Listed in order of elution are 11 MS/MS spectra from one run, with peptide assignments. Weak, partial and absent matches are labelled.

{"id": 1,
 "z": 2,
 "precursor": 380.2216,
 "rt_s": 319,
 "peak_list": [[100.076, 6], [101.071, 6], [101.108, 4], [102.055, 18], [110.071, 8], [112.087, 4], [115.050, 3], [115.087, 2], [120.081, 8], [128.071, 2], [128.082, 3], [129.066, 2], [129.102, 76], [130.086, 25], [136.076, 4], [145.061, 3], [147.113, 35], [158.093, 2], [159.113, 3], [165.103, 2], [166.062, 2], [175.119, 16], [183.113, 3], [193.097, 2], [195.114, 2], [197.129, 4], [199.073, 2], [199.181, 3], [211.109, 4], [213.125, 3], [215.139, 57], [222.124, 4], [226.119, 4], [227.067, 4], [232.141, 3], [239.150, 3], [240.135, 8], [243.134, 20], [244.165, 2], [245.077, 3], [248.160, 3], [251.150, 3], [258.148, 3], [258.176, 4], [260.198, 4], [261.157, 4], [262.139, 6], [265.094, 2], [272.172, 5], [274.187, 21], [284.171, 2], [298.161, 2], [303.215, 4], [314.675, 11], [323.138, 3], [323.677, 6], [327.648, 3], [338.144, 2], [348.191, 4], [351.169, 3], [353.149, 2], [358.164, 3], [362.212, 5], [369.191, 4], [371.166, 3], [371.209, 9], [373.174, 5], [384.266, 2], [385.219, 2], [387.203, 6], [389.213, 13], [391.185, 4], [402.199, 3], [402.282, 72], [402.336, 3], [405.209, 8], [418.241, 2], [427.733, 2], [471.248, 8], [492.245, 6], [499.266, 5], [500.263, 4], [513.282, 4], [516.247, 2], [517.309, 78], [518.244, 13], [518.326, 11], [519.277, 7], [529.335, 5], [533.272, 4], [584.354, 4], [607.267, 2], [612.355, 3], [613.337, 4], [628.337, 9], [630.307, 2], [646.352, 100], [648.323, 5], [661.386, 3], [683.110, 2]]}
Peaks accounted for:
* 147.11 = y1
* 261.16 = y3
* 389.21 = y5
* 195.11 = y5(2+)
* 517.31 = y6
* 646.35 = y7
* 323.68 = y7(2+)
* 243.13 = b2
* 613.34 = b7
* 129.10 = y1-18
* 130.09 = y1-17
* 628.34 = y7-18
* 314.68 = y7-18(2+)
* 213.13 = b4-17(2+)
* 298.16 = b7-18(2+)
* 215.14 = a2
* 101.07 = internal AG-28
* 115.05 = internal GG
* 129.07 = internal AG
* 101.11 = imm(K)
* 102.06 = imm(E)
Interpretation: LEKAGGGK
Match confidence: 0.35
Precursor neutral mass: 758.429 Da

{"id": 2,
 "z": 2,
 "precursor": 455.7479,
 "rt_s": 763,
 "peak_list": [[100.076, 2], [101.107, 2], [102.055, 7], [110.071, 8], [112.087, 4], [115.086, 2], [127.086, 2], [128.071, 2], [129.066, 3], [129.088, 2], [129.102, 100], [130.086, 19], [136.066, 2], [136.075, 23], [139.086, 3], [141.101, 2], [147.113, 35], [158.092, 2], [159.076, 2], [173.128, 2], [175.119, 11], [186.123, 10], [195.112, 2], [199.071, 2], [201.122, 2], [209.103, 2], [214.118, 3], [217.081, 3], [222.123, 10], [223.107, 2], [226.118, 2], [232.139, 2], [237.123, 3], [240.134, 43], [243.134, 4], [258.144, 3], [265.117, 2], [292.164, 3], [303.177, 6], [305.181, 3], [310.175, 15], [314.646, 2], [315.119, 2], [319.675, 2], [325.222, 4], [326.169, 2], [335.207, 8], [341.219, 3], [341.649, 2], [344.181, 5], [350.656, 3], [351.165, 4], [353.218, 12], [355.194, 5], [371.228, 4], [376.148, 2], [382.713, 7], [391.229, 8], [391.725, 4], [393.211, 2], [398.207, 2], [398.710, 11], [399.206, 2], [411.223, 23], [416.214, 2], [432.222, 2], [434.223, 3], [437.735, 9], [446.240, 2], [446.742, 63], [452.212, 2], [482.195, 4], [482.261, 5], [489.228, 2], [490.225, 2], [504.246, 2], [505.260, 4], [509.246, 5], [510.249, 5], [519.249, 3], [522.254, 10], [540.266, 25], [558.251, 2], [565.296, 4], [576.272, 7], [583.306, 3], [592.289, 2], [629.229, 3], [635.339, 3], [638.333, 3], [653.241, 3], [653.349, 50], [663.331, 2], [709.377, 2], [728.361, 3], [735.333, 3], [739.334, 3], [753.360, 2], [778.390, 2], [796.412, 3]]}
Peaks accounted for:
* 147.11 = y1
* 310.18 = y2
* 411.22 = y3
* 540.27 = y4
* 653.35 = y5
* 391.23 = y6(2+)
* 258.14 = b2
* 371.23 = b3
* 129.10 = y1-18
* 130.09 = y1-17
* 292.16 = y2-18
* 393.21 = y3-18
* 522.25 = y4-18
* 635.34 = y5-18
* 382.71 = y6-17(2+)
* 240.13 = b2-18
* 353.22 = b3-18
* 482.26 = b4-18
* 583.31 = b5-18
* 102.06 = a1
* 446.74 = prec-18(2+)
* 237.12 = internal TY-28
* 243.13 = internal IE
* 265.12 = internal TY
* 326.17 = internal IET-18
* 344.18 = internal IET
* 101.11 = imm(K)
* 136.08 = imm(Y)
Interpretation: EKIETYK
Match confidence: 0.98
Theoretical neutral mass: 909.4807 Da
Precursor mass error: +0.5 ppm
Bonds covered: 6 of 6
Precursor neutral mass: 909.481 Da
Probably mixed in: HAASDM(+15.99)YGSEAGR, charge 3, m/z 456.53; its peaks: y1 175.12, b2 209.10, y2 232.14, y3 303.18, y4 432.22, b5 482.20, y5 519.25, y6 576.27, y7 739.33

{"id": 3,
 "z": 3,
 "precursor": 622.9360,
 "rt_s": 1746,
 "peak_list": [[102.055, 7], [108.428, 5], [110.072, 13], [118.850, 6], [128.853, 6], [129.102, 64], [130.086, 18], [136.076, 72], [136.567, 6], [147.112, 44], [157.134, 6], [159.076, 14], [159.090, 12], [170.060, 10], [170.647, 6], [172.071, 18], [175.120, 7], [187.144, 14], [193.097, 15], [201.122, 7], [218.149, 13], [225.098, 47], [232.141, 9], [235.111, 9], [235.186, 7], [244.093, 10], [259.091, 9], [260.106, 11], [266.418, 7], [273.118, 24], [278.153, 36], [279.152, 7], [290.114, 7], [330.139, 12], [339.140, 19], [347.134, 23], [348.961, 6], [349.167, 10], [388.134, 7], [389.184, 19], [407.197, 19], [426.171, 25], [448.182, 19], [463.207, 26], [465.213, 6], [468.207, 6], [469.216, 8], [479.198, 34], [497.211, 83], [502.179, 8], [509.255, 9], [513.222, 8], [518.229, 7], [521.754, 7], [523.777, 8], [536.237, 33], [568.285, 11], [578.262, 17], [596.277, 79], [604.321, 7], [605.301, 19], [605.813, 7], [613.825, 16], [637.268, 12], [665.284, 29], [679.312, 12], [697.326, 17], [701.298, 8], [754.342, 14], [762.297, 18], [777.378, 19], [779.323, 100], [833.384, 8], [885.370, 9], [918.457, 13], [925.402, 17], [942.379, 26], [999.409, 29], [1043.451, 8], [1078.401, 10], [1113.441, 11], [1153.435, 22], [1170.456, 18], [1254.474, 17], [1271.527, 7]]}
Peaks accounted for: none made
Interpretation: unknown
Precursor neutral mass: 1865.786 Da

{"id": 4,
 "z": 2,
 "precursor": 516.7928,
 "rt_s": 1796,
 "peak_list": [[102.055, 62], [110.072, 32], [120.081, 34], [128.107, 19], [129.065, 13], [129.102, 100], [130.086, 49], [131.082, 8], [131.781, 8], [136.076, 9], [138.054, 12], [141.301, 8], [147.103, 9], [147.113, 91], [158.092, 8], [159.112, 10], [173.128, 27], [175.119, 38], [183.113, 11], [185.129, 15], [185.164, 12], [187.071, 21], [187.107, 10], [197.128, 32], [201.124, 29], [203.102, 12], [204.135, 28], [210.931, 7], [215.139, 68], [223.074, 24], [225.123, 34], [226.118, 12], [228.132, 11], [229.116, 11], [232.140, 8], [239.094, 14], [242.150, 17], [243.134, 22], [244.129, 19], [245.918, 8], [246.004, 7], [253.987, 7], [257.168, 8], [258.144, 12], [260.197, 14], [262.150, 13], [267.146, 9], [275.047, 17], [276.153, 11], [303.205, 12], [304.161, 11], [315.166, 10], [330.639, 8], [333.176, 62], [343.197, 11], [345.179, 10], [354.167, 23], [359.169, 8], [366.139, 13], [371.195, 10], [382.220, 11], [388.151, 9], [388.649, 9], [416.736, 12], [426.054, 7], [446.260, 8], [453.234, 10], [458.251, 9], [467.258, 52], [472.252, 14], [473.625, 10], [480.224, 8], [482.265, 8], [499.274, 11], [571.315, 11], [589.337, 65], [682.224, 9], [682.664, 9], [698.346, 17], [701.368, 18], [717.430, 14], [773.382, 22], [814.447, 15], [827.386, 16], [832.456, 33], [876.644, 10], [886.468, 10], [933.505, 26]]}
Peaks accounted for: none made
Interpretation: not identified
Precursor neutral mass: 1031.571 Da

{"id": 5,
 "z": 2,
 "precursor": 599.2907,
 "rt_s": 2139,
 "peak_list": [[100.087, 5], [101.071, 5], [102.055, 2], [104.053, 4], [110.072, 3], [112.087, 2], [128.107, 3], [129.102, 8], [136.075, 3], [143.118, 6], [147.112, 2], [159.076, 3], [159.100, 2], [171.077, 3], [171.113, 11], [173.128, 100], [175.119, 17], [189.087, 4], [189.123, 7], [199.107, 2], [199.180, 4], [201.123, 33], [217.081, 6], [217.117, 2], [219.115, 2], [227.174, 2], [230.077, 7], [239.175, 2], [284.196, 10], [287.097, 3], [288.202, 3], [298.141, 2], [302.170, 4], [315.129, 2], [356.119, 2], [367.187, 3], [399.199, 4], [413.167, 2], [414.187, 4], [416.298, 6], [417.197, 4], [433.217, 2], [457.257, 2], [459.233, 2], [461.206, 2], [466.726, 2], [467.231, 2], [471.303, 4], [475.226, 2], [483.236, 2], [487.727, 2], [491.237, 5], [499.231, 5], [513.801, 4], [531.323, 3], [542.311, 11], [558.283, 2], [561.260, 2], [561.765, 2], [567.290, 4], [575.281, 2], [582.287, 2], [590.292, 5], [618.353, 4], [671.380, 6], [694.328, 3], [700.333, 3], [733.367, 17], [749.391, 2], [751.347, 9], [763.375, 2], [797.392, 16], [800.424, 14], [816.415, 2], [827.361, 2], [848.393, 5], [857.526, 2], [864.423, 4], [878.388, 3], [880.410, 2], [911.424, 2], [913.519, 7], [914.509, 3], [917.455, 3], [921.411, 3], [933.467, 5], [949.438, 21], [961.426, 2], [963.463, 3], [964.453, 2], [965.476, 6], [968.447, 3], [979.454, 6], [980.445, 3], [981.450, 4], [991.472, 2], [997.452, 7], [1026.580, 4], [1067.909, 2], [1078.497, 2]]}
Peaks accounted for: none made
Interpretation: not identified
Precursor neutral mass: 1196.567 Da

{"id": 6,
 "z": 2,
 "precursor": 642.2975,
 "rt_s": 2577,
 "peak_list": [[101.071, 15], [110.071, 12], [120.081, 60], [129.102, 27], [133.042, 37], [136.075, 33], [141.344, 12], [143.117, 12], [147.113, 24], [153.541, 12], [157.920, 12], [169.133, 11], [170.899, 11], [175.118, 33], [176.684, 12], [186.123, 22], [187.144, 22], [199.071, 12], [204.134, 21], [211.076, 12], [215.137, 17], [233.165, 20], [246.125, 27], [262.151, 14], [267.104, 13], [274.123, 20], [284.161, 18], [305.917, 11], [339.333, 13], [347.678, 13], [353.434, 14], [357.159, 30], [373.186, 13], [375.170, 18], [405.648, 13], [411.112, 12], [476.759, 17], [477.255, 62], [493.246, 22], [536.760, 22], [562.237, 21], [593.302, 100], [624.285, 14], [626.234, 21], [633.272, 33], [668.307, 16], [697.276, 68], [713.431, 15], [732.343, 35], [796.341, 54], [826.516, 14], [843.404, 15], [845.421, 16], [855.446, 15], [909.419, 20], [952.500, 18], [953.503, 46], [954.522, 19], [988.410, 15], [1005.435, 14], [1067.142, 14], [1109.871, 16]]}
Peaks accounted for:
* 175.12 = y1
* 626.23 = y5
* 697.28 = y6
* 796.34 = y7
* 909.42 = y8
* 215.14 = b2
* 375.17 = b3
* 562.24 = y5-64
* 633.27 = y6-64
* 732.34 = y7-64
* 357.16 = b3-18
* 187.14 = a2
* 373.19 = internal C(+57.02)LV
* 133.04 = imm(C(cam))
Interpretation: LTC(+57.02)LVAC(+57.02)GSM(+15.99)R
Match confidence: 0.85
Theoretical neutral mass: 1282.5832 Da
Precursor mass error: -2.1 ppm
Bonds covered: 6 of 10
Precursor neutral mass: 1282.580 Da

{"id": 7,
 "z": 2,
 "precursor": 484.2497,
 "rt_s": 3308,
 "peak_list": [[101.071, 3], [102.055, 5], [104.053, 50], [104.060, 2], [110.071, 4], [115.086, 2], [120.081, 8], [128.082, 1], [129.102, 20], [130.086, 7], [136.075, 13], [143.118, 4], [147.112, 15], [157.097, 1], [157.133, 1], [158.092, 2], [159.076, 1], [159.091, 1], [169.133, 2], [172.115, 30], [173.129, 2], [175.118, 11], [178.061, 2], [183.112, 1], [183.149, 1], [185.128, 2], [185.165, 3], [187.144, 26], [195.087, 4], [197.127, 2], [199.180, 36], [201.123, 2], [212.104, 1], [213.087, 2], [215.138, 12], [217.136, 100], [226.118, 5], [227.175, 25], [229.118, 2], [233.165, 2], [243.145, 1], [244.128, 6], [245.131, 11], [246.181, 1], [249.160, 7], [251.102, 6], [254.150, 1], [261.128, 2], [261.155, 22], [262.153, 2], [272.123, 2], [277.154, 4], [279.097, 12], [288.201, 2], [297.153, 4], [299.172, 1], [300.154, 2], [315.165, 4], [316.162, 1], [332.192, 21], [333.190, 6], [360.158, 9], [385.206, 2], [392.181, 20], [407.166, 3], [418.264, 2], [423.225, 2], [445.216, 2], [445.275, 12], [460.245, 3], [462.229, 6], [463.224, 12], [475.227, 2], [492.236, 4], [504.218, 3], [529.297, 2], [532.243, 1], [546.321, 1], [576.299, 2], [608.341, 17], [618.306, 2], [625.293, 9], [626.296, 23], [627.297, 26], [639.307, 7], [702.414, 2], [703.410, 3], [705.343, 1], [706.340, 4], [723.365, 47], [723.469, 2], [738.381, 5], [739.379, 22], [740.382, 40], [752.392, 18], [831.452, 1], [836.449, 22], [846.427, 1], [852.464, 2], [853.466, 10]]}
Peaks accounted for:
* 147.11 = y1
* 445.28 = y4
* 739.38 = y6
* 852.46 = y7
* 229.12 = b2
* 129.10 = y1-18
* 130.09 = y1-17
* 201.12 = a2
* 101.07 = imm(Q)
* 104.05 = imm(M)
* 120.08 = imm(F)
Interpretation: DIFM(+15.99)QLGK
Match confidence: 0.35
Other candidates: YLDLSNNK via the M+1 peak [0.15]
Precursor neutral mass: 966.485 Da
Probably mixed in: LLIYEASR, charge 2, m/z 482.78; its peaks: y1 175.12, b2 227.18, y2 262.15, y3 333.19, y4 462.23, y5 625.29, y6 738.38

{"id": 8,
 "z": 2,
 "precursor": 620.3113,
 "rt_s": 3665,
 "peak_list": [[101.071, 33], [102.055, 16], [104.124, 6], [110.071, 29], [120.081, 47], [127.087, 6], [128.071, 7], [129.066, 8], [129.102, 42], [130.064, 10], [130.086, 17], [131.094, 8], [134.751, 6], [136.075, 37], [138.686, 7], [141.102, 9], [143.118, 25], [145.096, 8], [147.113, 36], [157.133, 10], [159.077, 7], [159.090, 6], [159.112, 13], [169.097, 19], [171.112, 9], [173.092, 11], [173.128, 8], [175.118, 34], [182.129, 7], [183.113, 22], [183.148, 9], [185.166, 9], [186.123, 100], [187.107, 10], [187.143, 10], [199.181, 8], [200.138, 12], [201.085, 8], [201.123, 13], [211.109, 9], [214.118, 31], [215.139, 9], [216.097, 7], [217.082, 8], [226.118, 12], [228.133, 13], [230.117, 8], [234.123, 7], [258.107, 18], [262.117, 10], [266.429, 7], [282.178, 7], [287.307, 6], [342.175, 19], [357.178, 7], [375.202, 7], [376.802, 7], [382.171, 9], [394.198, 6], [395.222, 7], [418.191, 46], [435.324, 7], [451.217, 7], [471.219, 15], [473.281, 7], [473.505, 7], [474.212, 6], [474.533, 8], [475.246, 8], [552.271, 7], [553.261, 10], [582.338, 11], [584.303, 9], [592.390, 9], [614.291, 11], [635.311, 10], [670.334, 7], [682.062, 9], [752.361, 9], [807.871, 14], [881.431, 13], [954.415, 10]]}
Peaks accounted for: none made
Interpretation: no peptide assigned
Precursor neutral mass: 1238.608 Da

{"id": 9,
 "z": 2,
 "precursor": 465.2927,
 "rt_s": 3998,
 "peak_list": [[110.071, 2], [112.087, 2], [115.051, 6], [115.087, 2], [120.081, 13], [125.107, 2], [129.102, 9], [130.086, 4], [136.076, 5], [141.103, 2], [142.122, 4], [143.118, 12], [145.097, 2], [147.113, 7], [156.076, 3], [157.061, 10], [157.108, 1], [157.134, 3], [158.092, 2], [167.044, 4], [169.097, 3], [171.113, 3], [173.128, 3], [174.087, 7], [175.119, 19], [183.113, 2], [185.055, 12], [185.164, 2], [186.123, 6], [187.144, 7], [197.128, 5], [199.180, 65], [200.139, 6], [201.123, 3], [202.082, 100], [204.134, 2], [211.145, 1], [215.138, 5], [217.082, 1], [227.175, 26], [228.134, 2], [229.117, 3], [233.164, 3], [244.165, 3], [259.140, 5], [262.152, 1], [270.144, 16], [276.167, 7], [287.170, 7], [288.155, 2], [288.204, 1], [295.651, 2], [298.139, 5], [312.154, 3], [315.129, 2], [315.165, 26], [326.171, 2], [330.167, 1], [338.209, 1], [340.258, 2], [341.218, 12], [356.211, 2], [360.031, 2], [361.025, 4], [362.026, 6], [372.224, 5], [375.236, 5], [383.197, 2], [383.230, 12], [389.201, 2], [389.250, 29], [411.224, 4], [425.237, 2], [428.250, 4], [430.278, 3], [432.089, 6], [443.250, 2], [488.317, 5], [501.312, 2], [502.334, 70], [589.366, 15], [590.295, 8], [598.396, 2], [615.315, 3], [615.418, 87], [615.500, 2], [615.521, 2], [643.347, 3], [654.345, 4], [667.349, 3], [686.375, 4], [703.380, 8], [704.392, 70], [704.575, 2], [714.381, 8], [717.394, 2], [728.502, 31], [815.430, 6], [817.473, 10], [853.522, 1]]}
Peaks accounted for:
* 175.12 = y1
* 276.17 = y2
* 389.25 = y3
* 502.33 = y4
* 615.42 = y5
* 728.50 = y6
* 202.08 = b2
* 315.17 = b3
* 428.25 = b4
* 157.11 = y1-18
* 158.09 = y1-17
* 259.14 = y2-17
* 372.22 = y3-17
* 598.40 = y5-17
* 185.06 = b2-17
* 298.14 = b3-17
* 411.22 = b4-17
* 174.09 = a2
* 287.17 = a3
* 187.14 = internal LT-28
* 197.13 = internal LT-18
* 199.18 = internal IL-28
* 200.14 = internal NI-28
* 215.14 = internal LT
* 227.18 = internal IL
* 228.13 = internal NI
* 340.26 = internal ILI
* 341.22 = internal NIL
* 112.09 = imm(R-17)
Interpretation: SNILILTR
Match confidence: 0.95
Theoretical neutral mass: 928.5706 Da
Precursor mass error: +0.3 ppm
Bonds covered: 6 of 7
Precursor neutral mass: 928.571 Da

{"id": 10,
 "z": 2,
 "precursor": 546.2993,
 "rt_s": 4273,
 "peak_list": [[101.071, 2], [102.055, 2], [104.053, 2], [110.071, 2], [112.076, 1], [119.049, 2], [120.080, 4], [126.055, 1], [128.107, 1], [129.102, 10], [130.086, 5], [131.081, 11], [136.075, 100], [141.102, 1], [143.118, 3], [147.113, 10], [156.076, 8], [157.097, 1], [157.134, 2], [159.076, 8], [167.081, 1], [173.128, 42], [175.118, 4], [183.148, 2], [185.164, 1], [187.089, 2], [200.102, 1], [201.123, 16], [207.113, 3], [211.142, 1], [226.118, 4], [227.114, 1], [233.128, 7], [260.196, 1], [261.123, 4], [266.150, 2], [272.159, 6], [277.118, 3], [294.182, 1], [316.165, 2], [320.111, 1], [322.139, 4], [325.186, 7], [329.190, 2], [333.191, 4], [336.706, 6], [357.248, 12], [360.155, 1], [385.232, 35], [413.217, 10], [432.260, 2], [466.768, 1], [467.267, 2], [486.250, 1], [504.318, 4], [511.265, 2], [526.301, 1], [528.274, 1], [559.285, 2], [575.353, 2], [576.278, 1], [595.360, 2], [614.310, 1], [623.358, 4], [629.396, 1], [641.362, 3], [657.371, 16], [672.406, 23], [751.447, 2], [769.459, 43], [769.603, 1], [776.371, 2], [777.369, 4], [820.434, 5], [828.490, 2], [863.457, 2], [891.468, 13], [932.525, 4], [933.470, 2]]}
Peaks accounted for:
* 147.11 = y1
* 260.20 = y2
* 357.25 = y3
* 504.32 = y4
* 575.35 = y5
* 672.41 = y6
* 336.71 = y6(2+)
* 769.46 = y7
* 385.23 = y7(2+)
* 932.53 = y8
* 466.77 = y8(2+)
* 159.08 = b2
* 322.14 = b3
* 129.10 = y1-18
* 130.09 = y1-17
* 131.08 = a2
* 183.15 = internal PL-28
* 211.14 = internal PL
* 233.13 = internal YP-28
* 261.12 = internal YP
* 266.15 = internal PPA
* 316.17 = internal PAF
* 413.22 = internal PPAF
* 526.30 = internal PAFPL
* 623.36 = internal PPAFPL
* 120.08 = imm(F)
* 136.08 = imm(Y)
* 467.27 = y8(2+) 13C
Interpretation: SAYPPAFPLK via the M+1 peak
Match confidence: 0.90
Theoretical neutral mass: 1089.5859 Da
Bonds covered: 8 of 9
Precursor neutral mass: 1090.584 Da (M+1 peak)

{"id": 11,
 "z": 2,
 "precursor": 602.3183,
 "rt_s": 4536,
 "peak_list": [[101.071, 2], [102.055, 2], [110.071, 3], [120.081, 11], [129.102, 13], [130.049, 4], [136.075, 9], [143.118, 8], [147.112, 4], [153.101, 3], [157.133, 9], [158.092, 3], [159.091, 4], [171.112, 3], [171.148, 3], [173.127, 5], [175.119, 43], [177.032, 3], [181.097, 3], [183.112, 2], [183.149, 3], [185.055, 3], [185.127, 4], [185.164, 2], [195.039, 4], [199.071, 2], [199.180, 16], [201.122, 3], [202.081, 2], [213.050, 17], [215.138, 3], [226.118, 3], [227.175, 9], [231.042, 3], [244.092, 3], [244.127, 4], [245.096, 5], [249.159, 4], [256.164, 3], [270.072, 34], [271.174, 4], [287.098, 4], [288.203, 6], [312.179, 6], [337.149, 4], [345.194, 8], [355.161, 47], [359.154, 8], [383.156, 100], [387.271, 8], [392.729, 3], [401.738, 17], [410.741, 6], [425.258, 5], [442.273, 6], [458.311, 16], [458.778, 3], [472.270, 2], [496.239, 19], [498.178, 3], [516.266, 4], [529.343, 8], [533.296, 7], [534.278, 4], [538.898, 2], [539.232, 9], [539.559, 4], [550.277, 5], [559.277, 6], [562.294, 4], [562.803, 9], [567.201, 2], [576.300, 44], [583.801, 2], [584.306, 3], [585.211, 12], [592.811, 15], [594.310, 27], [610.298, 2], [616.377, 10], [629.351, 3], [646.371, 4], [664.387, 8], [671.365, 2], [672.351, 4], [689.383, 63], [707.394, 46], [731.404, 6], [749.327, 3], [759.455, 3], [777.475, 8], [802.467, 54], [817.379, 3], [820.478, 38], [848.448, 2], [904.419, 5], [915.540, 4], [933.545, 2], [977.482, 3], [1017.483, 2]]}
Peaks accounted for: none made
Interpretation: no peptide assigned
Precursor neutral mass: 1202.622 Da

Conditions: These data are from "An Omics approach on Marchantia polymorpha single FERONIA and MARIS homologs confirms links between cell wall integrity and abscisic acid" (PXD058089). Origin (species): Marchantia polymorpha. Proteolytic enzyme: trypsin. Fragmentation by HCD; spectra measured on Q Exactive Plus.